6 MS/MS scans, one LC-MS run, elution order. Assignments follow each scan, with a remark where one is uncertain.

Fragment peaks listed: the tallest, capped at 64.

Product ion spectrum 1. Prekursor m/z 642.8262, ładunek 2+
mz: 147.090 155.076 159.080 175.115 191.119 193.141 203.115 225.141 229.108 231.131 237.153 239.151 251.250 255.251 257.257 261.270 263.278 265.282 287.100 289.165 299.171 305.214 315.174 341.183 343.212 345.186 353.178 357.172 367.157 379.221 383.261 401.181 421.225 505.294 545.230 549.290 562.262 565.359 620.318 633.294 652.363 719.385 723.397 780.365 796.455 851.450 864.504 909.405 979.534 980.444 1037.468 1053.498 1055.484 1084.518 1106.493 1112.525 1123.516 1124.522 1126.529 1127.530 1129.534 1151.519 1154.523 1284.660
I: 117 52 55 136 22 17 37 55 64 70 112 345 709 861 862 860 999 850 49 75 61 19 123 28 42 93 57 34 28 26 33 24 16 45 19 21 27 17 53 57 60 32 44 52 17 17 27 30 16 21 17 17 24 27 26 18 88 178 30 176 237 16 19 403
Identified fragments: tag ion = 305.21; b2 = 505.29; y5-NH3 = 545.23; y5 = 562.26; y6 = 633.29; b3 = 652.36; b4 = 723.40; y7 = 780.37; y8 = 909.41
Candidates, best first: {"(tmtpro)-AEFATGNDR": "70%", "another sequence or form": "30%"}

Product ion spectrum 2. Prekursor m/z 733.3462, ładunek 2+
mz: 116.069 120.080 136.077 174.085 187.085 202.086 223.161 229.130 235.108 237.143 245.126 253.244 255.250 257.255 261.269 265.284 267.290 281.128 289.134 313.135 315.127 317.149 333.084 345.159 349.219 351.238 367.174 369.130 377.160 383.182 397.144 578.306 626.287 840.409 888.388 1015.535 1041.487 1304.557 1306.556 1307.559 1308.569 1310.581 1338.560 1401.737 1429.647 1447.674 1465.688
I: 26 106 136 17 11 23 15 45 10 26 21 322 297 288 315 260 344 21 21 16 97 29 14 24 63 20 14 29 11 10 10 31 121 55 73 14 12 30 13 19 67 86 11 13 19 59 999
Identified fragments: immonium F = 120.08; immonium Y = 136.08; y2-NH3 = 245.13; b3 = 578.31; y5 = 626.29; b5 = 840.41; y7 = 888.39; b7 = 1041.49; parent = 1465.69
Candidates, best first: {"(tmtpro)-GTDFDNSYSR": "55%", "another sequence or form": "45%"}

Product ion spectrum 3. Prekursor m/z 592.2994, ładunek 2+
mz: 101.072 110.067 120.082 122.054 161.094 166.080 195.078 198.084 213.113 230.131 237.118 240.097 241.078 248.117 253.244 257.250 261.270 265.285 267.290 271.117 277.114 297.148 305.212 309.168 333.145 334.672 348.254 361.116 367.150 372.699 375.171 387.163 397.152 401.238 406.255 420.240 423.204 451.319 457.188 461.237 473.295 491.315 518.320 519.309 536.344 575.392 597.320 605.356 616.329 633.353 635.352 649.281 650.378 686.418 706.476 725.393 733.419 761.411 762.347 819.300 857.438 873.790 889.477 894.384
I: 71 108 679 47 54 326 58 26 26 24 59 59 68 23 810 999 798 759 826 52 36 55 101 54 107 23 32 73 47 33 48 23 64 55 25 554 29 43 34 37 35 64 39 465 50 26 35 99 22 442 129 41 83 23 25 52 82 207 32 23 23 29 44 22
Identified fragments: immonium Q = 101.07; immonium F = 120.08; tag ion = 305.21; b1 = 420.24; a2 = 491.32; b2 = 519.31; a3 = 605.36; b3-NH3 = 616.33; b3 = 633.35; a4 = 733.42; b4 = 761.41; b5 = 889.48
Candidates, best first: {"(tmtpro)-DVNQQEF": "90%"}
Modifications: a TMTpro tag on the N-terminus
Mass error: +0.1 ppm

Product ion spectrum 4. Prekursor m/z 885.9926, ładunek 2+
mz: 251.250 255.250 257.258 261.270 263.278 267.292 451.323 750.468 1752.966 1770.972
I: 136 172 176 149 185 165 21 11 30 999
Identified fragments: y1 = 451.32; y4 = 750.47; parent = 1770.97
Candidates, best first: {"(tmtpro)-DSTANEVEAVK(tmtpro)": "60%", "another sequence or form": "40%"}

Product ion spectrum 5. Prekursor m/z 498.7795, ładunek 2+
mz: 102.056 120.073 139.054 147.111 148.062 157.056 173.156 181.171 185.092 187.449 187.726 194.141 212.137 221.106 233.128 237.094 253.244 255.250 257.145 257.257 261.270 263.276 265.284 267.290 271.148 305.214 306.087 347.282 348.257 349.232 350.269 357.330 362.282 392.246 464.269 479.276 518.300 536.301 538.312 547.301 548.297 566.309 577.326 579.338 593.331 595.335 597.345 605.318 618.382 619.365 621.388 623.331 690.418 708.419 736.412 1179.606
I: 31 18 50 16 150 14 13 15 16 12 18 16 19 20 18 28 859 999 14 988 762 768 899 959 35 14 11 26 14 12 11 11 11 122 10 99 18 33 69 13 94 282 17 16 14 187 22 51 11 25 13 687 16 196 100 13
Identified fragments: immonium E = 102.06; y1 = 148.06; tag ion = 305.21; b1 = 392.25; b2 = 479.28; a3 = 538.31; b3-H2O = 548.30; b3 = 566.31; a4 = 595.34; y6 = 605.32; b4 = 623.33; a5 = 708.42; b5 = 736.41
Candidates, best first: {"(tmtpro)-SSSGLLE": "95%"}
Modifications: a TMTpro tag on the N-terminus
Mass error: -1.5 ppm

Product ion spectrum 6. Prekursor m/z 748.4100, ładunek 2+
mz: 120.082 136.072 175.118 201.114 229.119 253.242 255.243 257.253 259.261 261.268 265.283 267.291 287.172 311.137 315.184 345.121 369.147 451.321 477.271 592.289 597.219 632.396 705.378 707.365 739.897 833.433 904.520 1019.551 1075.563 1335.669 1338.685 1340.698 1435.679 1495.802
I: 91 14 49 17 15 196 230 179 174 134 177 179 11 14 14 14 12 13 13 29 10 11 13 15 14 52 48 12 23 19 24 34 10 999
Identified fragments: immonium F = 120.08; y1 = 175.12; b2 = 477.27; b3 = 592.29; b4 = 705.38; parent-NH3++ = 739.90; b5 = 833.43; y7 = 904.52; y8 = 1019.55; b7 = 1075.56; parent = 1495.80
Candidates, best first: {"(tmtpro)-GDDIQLEFVR": "90%"}
Modifications: a TMTpro tag on the N-terminus
Mass error: +3.4 ppm

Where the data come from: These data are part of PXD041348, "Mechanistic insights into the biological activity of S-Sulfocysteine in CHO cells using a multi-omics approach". The origin of the sample is Cricetulus griseus. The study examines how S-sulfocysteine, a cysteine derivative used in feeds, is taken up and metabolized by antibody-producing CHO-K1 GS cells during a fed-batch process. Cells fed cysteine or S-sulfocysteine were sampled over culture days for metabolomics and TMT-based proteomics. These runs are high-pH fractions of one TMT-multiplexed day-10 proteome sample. Sample details: run type: fraction series; strain: CHO-K1 GS; material: cells; extract: tryptic peptides, high pH reversed-phase fraction; fraction: fraction 1. The protease here was trypsin. Instrument for these spectra: timsTOF Pro.